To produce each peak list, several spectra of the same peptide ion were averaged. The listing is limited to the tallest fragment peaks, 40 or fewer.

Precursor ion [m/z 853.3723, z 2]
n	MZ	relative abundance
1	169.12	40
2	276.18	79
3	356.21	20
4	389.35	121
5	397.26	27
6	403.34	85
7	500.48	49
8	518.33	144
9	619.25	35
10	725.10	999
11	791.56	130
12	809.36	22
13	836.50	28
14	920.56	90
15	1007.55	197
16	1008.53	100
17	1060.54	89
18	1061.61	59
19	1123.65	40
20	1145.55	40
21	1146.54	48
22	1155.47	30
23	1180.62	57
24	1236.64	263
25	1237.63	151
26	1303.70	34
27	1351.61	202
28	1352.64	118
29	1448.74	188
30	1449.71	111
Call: WAPDGGDSEC(+57.02)IELEK
Confidence: very high, 99%
Chemical formula: C72H108N18O28S | Calculated monoisotopic mass: 1704.7301 Da | Matched intensity: 82% | Cleavages seen: 9 of 14
Ions assigned: y2 (276.18); y3 (389.35); y4-H2O (500.48); y4 (518.33); y13(2+) (725.10); y6 (791.56); y7 (920.56); y8 (1007.55); y8+i (1008.53); y11 (1236.64); y11+i (1237.63); y12 (1351.61); y12+i (1352.64); y13 (1448.74); y13+i (1449.71)

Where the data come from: Origin (species): Zea mays. Fragmentation was done with HCD. Fragment masses are of low resolution, good to about 0.5 m/z.